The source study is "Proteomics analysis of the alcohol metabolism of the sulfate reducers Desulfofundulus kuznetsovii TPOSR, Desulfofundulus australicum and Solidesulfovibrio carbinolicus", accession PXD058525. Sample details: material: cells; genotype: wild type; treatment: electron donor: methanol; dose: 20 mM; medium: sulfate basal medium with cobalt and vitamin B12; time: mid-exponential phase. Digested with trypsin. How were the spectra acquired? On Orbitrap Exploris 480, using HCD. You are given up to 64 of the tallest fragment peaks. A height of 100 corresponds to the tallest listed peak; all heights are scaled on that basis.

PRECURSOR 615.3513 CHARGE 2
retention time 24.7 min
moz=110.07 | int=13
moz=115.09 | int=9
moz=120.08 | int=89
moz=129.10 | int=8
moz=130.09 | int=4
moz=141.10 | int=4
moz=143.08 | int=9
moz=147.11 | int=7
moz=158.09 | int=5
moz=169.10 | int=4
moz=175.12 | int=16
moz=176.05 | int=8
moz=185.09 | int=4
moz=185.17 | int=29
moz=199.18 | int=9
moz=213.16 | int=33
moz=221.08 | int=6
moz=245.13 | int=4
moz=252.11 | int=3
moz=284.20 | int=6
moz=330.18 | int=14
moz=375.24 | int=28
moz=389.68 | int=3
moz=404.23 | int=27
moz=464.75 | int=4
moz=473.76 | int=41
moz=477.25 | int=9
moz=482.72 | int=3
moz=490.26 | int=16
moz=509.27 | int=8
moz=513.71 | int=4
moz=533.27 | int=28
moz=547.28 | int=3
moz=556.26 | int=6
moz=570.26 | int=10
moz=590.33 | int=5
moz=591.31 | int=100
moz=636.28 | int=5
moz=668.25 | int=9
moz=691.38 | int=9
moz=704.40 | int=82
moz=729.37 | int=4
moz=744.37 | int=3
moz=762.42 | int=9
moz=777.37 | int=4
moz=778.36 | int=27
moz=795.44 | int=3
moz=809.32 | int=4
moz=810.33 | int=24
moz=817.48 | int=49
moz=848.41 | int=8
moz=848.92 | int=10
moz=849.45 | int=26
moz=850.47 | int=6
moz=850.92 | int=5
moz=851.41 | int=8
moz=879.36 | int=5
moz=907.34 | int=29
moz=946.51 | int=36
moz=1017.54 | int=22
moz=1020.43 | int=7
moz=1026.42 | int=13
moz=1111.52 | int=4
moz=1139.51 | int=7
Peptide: LVAPSATLGMAAK [99%]
Formula: C54H96N14O16S | Calculated monoisotopic mass: 1228.6849 Da | Explained intensity: 26% | Bonds covered: 8 of 12 | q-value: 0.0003 | Protein: Aminotransferase (C3Y92_19775, A0A4P6HQE7) | Location: 9-21 | Observed mass: 1228.688 Da
Ions assigned: 129.10 y1-H2O; 130.09 y1-NH3; 147.11 y1; 185.17 a2; 213.16 b2; 284.20 b3; 464.75 y10-H2O++; 473.76 y10++; 477.25 y5; 509.27 y11++; 590.33 y6; 691.38 y7; 762.42 y8; 849.45 y9; 946.51 y10; 1017.54 y11